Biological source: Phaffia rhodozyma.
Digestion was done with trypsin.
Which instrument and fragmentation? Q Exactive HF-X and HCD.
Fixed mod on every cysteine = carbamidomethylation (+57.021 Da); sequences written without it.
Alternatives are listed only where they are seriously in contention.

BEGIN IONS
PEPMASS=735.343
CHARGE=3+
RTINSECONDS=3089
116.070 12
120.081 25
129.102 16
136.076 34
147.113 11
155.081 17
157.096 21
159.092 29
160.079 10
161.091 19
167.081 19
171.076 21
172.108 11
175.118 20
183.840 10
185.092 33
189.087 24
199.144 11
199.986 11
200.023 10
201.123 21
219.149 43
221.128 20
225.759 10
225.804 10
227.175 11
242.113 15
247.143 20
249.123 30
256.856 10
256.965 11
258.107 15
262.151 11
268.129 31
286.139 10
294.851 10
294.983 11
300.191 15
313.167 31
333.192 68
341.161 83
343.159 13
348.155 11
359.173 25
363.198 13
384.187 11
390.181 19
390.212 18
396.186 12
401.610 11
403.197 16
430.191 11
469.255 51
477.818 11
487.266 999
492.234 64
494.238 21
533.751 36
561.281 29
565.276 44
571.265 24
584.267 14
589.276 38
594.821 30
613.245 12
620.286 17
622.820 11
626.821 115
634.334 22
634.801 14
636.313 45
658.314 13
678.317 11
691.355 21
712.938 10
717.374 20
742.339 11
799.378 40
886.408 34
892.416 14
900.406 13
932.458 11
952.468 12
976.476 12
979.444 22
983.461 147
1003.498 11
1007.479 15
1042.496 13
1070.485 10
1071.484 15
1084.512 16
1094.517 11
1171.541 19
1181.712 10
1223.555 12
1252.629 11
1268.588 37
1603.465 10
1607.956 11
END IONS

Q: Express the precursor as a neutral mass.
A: Using (m/z − 1.00728) × 3, the mass is 2203.007 Da.

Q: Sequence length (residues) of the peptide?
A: Number of residues: 23.

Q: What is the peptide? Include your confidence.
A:
* STSTATASAASPSTPSYAAMTSR [almost certain, 99%]

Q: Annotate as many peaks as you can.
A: y9 at 983.46, y9^2+ at 492.23, y6 at 636.31, y5 at 565.28, y7 at 799.38, y12 at 1268.59, y10-H2O^2+ at 533.75, y8 at 886.41, imm. Y at 136.08, int. PST-H2O at 268.13, b2 at 189.09, b2-H2O at 171.08, y4 at 494.24, y1 at 175.12, y11 at 1171.54, a2 at 161.09, b7 at 620.29, y10 at 1084.51, b3-H2O at 258.11, y12^2+ at 634.80, y3 at 363.20, int. ASPS at 343.16, b5-H2O at 430.19, int. PSY at 348.16, y2 at 262.15, y13^2+ at 678.32, int. PST at 286.14